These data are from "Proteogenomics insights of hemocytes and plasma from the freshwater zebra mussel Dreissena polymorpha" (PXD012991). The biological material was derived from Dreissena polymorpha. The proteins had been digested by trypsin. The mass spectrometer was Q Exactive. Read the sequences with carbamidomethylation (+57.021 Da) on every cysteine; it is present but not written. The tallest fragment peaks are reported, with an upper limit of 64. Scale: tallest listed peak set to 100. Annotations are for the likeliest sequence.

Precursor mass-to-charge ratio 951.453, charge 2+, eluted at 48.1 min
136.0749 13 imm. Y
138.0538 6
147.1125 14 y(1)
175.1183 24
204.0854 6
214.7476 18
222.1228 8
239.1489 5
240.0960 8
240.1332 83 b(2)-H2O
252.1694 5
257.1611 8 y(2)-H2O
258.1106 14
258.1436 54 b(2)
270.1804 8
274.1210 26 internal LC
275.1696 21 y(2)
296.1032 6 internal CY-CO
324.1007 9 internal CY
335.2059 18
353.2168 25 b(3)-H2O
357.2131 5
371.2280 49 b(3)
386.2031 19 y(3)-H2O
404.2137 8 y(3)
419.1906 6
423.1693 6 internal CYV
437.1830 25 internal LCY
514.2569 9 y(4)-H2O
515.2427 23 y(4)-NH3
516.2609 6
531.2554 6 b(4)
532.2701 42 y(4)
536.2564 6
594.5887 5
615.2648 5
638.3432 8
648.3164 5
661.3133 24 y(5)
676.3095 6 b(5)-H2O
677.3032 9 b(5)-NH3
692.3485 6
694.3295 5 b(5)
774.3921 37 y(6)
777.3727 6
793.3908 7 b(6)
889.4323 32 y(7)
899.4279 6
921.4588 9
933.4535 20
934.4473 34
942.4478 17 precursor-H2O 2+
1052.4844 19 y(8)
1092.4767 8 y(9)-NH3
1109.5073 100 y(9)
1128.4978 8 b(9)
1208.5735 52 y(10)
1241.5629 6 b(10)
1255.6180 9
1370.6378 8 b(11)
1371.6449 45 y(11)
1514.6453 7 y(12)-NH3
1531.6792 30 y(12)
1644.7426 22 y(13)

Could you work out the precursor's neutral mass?
The neutral mass is 1900.891 Da, from (m/z − 1.00728) × 2.

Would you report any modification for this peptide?
No modifications to list.

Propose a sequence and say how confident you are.
EKLCYVGYDIEQEQK
Confidence: 0.99

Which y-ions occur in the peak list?
y1, y2, y3, y4, y5, y6, y7, y8, y9, y10, y11, y12 and y13.

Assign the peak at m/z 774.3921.
m/z 774.3921 is due to y(6), that is, the last 6 residues (IEQEQK), charge 1+.

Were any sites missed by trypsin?
1, after K2.